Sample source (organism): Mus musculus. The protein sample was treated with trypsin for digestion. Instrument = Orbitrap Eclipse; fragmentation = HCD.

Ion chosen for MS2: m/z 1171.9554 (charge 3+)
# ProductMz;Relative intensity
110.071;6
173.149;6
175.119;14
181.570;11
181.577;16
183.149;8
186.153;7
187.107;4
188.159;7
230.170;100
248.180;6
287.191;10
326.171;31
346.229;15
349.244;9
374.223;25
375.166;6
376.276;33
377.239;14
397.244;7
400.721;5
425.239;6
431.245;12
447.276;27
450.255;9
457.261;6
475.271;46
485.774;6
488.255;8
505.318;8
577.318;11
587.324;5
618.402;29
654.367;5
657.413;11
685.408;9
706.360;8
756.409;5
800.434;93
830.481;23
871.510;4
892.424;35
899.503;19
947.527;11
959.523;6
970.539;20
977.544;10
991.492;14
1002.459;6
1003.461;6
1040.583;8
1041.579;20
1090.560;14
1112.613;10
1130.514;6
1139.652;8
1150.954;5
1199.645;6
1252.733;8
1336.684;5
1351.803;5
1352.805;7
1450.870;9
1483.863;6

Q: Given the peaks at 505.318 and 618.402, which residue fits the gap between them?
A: They sit 113.084 apart, and that matches leucine or isoleucine (L/I) (residue mass 113.084).

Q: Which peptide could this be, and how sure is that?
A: [TMT6plex]-GSTPLDVAAASVM[Oxidation]DNNELALALREPDLEK[TMT6plex] - very high, 99%

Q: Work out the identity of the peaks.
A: 187.107 is int(SV), 230.170 is cleaved tag, 287.191 is b1, 326.171 is int(PLD), 346.229 is a2, 374.223 is b2, 376.276 is y1, 425.239 is int(PLDV), 447.276 is a3, 457.261 is b3-18, 475.271 is b3, 505.318 is y2, 618.402 is y3, 657.413 is a5, 685.408 is b5, 800.434 is b6, 830.481 is y5, 871.510 is a7, 899.503 is b7, 959.523 is y6, 970.539 is b8, 977.544 is y15^2, 1041.579 is b9, 1112.613 is b10, 1199.645 is b11, 1483.863 is y11

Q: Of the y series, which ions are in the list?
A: y1, y2, y3, y5, y6, y11 and y15.

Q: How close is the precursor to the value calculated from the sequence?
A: Computed m/z 1171.9552, giving +0.2 ppm error.

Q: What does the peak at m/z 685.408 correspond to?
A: The signal at m/z 685.408 corresponds to b5, namely the first 5 residues (GSTPL), charge 1+.